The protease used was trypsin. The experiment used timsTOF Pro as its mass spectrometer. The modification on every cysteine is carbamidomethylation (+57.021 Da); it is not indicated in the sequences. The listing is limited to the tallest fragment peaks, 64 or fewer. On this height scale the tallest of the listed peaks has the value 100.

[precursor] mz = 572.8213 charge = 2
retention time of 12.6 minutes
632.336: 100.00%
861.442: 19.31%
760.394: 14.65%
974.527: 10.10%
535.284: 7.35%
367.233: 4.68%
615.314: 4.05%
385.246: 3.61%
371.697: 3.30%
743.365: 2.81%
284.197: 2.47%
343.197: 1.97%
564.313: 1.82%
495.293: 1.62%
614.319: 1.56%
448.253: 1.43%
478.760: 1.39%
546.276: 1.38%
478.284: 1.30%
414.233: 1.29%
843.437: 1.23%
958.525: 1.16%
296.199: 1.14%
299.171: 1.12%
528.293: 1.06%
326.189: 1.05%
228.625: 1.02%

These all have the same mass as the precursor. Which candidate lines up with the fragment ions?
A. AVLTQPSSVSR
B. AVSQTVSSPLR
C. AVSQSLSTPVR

Final answer: A, AVLTQPSSVSR.

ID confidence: 0.99
Explained peaks: 284.197 [b3], 343.197 [int(LTQ)], 367.233 [b4-H2O], 371.697 [y7-H2O 2+], 385.246 [b4], 448.253 [y4], 478.760 [y9-H2O 2+], 495.293 [b5-H2O], 528.293 [y10-H2O 2+], 535.284 [y5], 615.314 [y6-NH3], 632.336 [y6], 743.365 [y7-NH3], 760.394 [y7], 843.437 [y8-H2O], 861.442 [y8], 974.527 [y9]